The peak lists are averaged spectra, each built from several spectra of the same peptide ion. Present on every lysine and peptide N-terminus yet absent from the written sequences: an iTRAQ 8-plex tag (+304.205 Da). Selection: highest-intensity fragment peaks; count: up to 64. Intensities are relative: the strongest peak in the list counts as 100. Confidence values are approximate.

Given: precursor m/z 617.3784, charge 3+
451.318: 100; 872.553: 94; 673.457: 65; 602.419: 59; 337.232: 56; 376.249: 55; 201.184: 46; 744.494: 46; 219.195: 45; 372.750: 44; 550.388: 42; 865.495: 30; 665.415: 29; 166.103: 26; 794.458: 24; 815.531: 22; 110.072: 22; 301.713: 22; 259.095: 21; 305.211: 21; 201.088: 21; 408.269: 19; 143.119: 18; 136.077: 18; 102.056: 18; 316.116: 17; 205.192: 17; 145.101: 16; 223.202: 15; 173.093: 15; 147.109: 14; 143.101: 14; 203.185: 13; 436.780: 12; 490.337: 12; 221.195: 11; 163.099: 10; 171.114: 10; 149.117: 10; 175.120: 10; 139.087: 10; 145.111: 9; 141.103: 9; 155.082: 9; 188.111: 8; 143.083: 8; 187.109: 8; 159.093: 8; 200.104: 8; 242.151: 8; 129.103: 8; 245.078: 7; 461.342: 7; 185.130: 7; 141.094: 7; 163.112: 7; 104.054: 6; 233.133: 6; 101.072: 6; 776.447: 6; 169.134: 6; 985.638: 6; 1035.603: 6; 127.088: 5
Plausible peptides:
1. AILAAAGIAEDVK (confidence 99%)
Formula: C69[13C]14H144N20[15N]2O24; Monoisotopic mass: 1849.1134 Da; Share of listed intensity explained: 56%; Bond coverage: 11 of 12; Protein match: Small ribosomal subunit protein uS13 (rpsM, P0A7S9); Position in protein: 32-44; Protein's organism: Escherichia coli; Residues the ladder does not order: none
Peak identities:
| m/z | ion |
|---|---|
| 102.056 | imm E |
| 143.083 | int. AA |
| 143.119 | int. GI-CO |
| 171.114 | int. GI |
| 173.093 | int. AE-CO |
| 185.130 | int. LA |
| 200.104 | int. AAG |
| 201.088 | int. AE |
| 242.151 | int. AGI |
| 245.078 | int. ED |
| 305.211 | cleaved tag |
| 316.116 | int. AED |
| 376.249 | b1 |
| 451.318 | y1 |
| 461.342 | a2 |
| 550.388 | y2 |
| 602.419 | b3 |
| 665.415 | y3 |
| 673.457 | b4 |
| 744.494 | b5 |
| 776.447 | y4-H2O |
| 794.458 | y4 |
| 815.531 | b6 |
| 865.495 | y5 |
| 872.553 | b7 |
| 985.638 | b8 |
| 1035.603 | y7 |

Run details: The sample comes from Escherichia coli. Fragmentation used: HCD.